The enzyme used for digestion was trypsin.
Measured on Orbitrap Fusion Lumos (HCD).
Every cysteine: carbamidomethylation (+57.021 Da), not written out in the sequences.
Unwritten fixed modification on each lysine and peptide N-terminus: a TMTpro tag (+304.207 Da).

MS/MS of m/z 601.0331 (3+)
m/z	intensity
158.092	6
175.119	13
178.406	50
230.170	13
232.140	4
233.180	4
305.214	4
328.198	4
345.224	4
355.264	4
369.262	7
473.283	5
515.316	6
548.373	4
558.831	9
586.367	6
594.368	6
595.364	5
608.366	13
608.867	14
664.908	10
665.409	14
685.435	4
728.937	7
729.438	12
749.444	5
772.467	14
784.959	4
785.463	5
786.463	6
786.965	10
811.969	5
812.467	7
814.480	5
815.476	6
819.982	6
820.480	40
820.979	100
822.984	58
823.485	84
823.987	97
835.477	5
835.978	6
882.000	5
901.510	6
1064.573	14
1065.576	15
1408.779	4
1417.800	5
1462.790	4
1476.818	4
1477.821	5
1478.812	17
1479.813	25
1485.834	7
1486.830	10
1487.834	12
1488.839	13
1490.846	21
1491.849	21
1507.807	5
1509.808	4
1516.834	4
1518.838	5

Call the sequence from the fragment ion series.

The neutral mass is 1800.077 Da for the 3+ precursor at m/z 601.0331.

y series, read from the C-terminus, starting from water plus a proton (19.018):
y1 175.119: +156.101 = R
y2 232.140: +57.021 = G
y3 345.224: +113.084 = L/I
y4 473.283: +128.059 = Q
y5 586.367: +113.084 = L/I
y6 685.435: +99.068 = V
y7 772.467: +87.032 = S
y8 901.510: +129.043 = E
y9 1064.573: +163.063 = Y
Last y -> MH+ (whole peptide): 736.51 = K(+304.21) with the terminal +304.21

The sequence assigned to this spectrum is KYESVLQLGR, and its computed mass is 1800.075 Da. Caveat: nothing in these steps tells L from I.

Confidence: 0.99
Peak identities: 1065.576 = y9 iso1, 608.867 = b5 2+ iso1, 772.467 = y7, 665.409 = b6 2+ iso1, 1064.573 = y9, 608.366 = b5 2+, 175.119 = y1, 729.438 = b7 2+ iso1, 664.908 = b6 2+, 558.831 = b4 2+, 369.262 = b1 2+, 728.937 = b7 2+, 515.316 = b3 2+, 901.510 = y8, 158.092 = y1-NH3, 586.367 = y5, 473.283 = y4, 305.214 = whole tag, 345.224 = y3, 232.140 = y2, 328.198 = y3-NH3, 685.435 = y6